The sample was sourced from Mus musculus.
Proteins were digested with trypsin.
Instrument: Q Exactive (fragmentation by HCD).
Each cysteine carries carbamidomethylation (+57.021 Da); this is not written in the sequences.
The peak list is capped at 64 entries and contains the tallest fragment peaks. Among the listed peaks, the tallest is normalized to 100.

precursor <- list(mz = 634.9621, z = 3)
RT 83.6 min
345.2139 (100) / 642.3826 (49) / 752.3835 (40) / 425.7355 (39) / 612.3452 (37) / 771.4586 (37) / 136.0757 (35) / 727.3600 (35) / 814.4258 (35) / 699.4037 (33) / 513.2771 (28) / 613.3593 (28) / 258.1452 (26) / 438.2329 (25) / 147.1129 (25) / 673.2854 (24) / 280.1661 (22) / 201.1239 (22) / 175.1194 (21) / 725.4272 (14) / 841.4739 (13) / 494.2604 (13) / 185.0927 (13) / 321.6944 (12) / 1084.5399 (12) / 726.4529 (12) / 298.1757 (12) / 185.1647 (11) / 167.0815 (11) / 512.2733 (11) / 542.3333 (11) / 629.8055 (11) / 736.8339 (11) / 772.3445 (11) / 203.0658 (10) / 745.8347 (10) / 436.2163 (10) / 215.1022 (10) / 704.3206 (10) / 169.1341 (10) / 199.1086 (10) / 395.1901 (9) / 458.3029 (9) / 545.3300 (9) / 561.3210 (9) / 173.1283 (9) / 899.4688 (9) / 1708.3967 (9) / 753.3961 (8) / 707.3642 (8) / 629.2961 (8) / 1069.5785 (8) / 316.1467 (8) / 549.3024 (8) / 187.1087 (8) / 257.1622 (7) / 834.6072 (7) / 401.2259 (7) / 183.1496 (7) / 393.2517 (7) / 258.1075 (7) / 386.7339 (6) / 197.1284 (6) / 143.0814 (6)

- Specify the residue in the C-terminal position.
  K (lysine).

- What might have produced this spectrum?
  VDPSLMEDSDDGPSLPTK
How sure: 99%

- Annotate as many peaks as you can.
  147.1129  y1
187.1087  a2
215.1022  b2
280.1661  PSL-H2O internal
298.1757  PSL internal
321.6944  y6^2
345.2139  y3
458.3029  y4
494.2604  b5-H2O
512.2733  b5
545.3300  y5
642.3826  y6
673.2854  PSLMED internal
699.4037  y7
814.4258  y8

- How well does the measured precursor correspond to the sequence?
  The m/z should be 634.9594 in theory, so the error is +4.2 ppm.